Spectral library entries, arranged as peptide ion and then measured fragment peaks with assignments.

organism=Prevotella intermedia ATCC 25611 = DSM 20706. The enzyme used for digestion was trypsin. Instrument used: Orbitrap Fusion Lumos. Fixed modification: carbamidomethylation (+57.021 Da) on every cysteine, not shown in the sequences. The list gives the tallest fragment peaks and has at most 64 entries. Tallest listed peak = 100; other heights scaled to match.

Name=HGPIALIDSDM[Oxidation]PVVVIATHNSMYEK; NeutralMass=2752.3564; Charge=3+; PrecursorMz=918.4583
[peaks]
[1266.718,100%] | [1166.548,72%] = b11 | [1019.514,50%] = b10 | [169.133,49%] | [968.555,49%] | [1112.465,44%] | [1193.560,43%] = y10 | [589.345,40%] = b6 | [742.387,40%] | [1080.476,39%] = y9 |
[702.429,38%] = b7 | [1292.628,36%] = y11 | [185.128,36%] | [1176.466,33%] | [855.471,28%] | [195.087,28%] = b2 | [1209.697,28%] | [1048.468,26%] | [1392.701,26%] = y12 13C | [1009.439,25%] = y8 |
[1391.696,25%] = y12 | [1081.638,25%] | [965.397,25%] | [1029.395,24%] | [1225.556,24%] | [908.390,23%] = y7 | [476.262,21%] = b5 | [129.102,21%] = y1-H2O | [657.285,20%] = y5 | [817.457,20%] = b8 |
[771.332,19%] = y6 | [385.208,19%] | [1289.548,19%] | [1102.552,19%] = b11-CH4SO | [910.489,19%] | [364.149,18%] | [136.075,17%] = immonium Y | [110.071,17%] = immonium H | [542.271,16%] | [256.165,16%] |
[197.128,16%] | [1224.609,16%] | [405.224,15%] = b4 | [901.398,15%] | [641.340,14%] | [1587.812,14%] = y14 | [226.118,14%] | [1161.552,14%] | [869.451,13%] | [1388.611,13%] |
[282.181,12%] = int. PIA | [147.112,12%] = y1 | [636.342,12%] | [296.196,12%] = int. PVV | [228.134,12%] | [548.271,12%] | [157.133,11%] | [520.277,11%] | [851.354,11%] | [465.127,11%] = int. DSDM[Oxidation] |
[201.087,11%] | [756.363,11%] | [800.326,10%] | [395.265,10%] = int. PIAL
//
Confidence: 99%